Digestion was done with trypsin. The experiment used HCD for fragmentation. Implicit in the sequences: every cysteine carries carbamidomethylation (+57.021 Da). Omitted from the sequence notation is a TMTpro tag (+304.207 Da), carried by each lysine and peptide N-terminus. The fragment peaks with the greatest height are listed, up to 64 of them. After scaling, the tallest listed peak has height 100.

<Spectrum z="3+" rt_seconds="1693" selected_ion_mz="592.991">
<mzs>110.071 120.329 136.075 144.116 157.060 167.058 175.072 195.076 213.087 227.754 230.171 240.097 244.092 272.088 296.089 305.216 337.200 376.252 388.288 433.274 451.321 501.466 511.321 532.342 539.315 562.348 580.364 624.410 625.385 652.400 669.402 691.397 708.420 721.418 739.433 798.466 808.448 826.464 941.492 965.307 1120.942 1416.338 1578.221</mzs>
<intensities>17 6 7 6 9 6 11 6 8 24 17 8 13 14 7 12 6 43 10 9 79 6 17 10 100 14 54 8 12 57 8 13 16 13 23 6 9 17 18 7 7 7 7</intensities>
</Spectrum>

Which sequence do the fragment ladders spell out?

Taking the precursor at m/z 592.991 with its charge of 3+, we get a neutral mass of 1775.951 Da.

From the C-terminus, the y series, with water plus one proton (19.018) as its origin:
y1 451.321: +432.303 = K(+304.21)
y2 580.364: +129.043 = E
y3 708.420: +128.056 = Q
Subtract the last y ion from the whole peptide (MH+): 1068.54 = a gap (residues unknown)

b ions: N-terminus first, starting mass one proton (1.007):
b1 376.252: +375.245 = A with the terminal +304.21
b2 539.315: +163.063 = Y
b3 652.400: +113.085 = L/I
b4 739.433: +87.033 = S
b5 826.464: +87.031 = S
b6 941.492: +115.028 = D

b 941.492 plus y 708.420 differs from the neutral mass plus two protons by 128.05 = Q

Assigned peptide AYISSDQQEK, theoretical mass 1775.955 Da. Caveat: nothing in these steps tells L from I.

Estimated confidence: 99%
Fragment assignments: 136.075 is immonium Y, 157.060 is internal SS-H2O, 175.072 is internal SS, 244.092 is internal DQ, 305.216 is tag ion, 376.252 is b(1), 451.321 is y(1), 511.321 is a(2), 539.315 is b(2), 562.348 is y(2)-H2O, 580.364 is y(2), 624.410 is a(3), 652.400 is b(3), 691.397 is y(3)-NH3, 708.420 is y(3), 721.418 is b(4)-H2O, 739.433 is b(4), 798.466 is a(5), 808.448 is b(5)-H2O, 826.464 is b(5), 941.492 is b(6)